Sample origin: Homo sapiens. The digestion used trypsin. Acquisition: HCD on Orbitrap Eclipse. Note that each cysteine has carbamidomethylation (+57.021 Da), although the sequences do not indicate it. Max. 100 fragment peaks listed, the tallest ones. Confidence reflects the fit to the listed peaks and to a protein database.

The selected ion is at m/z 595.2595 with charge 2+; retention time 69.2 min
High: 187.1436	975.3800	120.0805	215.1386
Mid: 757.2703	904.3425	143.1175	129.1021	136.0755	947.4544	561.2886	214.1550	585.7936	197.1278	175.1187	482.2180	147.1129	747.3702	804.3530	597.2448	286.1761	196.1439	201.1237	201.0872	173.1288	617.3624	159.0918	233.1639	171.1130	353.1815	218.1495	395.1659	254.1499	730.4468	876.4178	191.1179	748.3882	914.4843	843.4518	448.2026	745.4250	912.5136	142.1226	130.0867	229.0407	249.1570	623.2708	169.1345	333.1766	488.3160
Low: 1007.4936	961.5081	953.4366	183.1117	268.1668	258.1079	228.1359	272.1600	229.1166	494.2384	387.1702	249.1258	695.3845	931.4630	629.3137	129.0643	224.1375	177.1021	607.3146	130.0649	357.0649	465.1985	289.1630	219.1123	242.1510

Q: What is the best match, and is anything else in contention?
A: TLAFCDFCR
Probability correct: 99%
Also possible: none

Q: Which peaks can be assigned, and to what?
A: 187.1436 a2, 975.3800 y7, 120.0805 imm(F), 215.1386 b2, 757.2703 y5, 904.3425 y6, 197.1278 b2-H2O, 175.1187 y1, 482.2180 y3, 597.2448 y4, 286.1761 b3, 191.1179 int. AF-CO, 268.1668 b3-H2O, 219.1123 int. AF

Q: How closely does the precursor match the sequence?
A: theoretical_mz=595.2601; error=-1.0 ppm.

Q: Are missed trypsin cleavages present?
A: The peptide contains none.

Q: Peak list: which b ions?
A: b2 and b3.

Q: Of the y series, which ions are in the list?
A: y1, y3, y4, y5, y6 and y7.